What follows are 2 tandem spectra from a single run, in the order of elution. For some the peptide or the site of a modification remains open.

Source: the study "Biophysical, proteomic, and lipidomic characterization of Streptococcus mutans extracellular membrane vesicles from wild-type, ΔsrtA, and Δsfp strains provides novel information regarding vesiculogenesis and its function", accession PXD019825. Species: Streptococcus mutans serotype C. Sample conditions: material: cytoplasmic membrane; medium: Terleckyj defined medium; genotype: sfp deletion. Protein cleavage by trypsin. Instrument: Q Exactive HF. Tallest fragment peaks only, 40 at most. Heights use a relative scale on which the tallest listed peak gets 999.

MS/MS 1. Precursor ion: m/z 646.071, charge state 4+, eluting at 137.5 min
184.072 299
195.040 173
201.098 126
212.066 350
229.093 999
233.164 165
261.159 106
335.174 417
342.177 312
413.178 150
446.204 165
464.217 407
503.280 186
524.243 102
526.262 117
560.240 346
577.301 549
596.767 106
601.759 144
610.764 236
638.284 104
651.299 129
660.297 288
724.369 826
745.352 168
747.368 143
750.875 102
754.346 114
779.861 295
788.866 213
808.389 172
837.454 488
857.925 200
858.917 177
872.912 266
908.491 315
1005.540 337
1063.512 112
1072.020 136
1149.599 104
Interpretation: NNIPSNNLVDTVIGSPALFLEGMK with a calcium ion in place of two protons (+37.947 Da); the site is not settled - high
Fragment matches:
ion	m/z
b2	229.09
y6	724.37
y5	577.30
y7	837.45
y3	335.17
y4	464.22
b2-NH3	212.07
y9	1005.54
y8	908.49
b3	342.18
y16^2	857.93
y9^2	503.28
y15^2	808.39
int LF-CO	233.16
y4-H2O	446.20
int PSNN	413.18
y20^2	1072.02
a2	201.10
b5	526.26
b7	754.35
y20-NH3^2	1063.51
int LF	261.16
y11	1149.60

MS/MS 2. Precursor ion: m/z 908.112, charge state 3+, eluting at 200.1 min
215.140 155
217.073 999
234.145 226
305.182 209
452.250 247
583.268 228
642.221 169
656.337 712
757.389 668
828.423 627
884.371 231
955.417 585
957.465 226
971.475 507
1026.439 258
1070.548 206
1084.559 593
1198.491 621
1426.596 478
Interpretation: DPEQIDWAADGVEIVLE[Methyl]ATGFFASK - moderate; alternatively DPEQIDWAADGVE[Methyl]IVLEATGFFASK - very low
These differ only in where the modification sits.
Fragment matches for the first candidate:
ion	m/z
y6	656.34
y7	757.39
y8	828.42
b11	1198.49
y10	1084.56
b8	955.42
y9	971.48
b13	1426.60
b9	1026.44
y4	452.25
b7	884.37
b5	583.27
y2	234.15
y3	305.18
y20^2	1070.55